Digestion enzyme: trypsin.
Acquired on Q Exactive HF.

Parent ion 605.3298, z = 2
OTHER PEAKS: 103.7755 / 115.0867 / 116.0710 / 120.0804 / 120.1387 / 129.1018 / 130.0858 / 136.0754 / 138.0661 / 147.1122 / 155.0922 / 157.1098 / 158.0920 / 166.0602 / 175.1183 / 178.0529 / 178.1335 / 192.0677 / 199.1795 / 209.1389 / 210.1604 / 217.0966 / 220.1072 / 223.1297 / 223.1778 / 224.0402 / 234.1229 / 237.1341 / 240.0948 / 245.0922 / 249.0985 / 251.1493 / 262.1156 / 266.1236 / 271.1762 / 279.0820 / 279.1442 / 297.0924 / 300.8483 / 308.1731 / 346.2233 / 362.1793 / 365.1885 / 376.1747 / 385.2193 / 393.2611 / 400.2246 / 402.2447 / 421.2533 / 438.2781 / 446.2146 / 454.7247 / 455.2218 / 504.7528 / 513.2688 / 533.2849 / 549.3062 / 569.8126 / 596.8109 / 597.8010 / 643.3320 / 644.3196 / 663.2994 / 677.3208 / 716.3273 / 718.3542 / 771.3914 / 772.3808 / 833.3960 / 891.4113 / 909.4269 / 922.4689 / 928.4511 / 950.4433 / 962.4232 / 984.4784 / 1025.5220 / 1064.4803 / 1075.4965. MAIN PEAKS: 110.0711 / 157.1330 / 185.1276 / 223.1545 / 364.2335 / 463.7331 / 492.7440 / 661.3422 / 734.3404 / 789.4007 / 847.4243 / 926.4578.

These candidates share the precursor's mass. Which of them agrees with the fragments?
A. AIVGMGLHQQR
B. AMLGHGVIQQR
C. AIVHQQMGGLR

Choice C (AIVHQQMGGLR).

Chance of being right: 99%
Fragment annotation:
* 110.0711 = immonium H
* 157.1330 = a2
* 158.0920 = y1-NH3
* 175.1183 = y1
* 185.1276 = b2
* 209.1389 = VH-CO internal
* 237.1341 = VH internal
* 266.1236 = HQ internal
* 271.1762 = y2-NH3
* 385.2193 = y4-NH3
* 393.2611 = a4
* 402.2447 = y4
* 421.2533 = b4
* 455.2218 = y8-NH3(2+)
* 463.7331 = y8(2+)
* 504.7528 = y9-NH3(2+)
* 513.2688 = y9(2+)
* 533.2849 = y5
* 569.8126 = y10(2+)
* 596.8109 = precursor-NH3(2+)
* 644.3196 = y6-NH3
* 661.3422 = y6
* 772.3808 = y7-NH3
* 789.4007 = y7
* 847.4243 = b8-H2O
* 909.4269 = y8-NH3
* 926.4578 = y8
* 1025.5220 = y9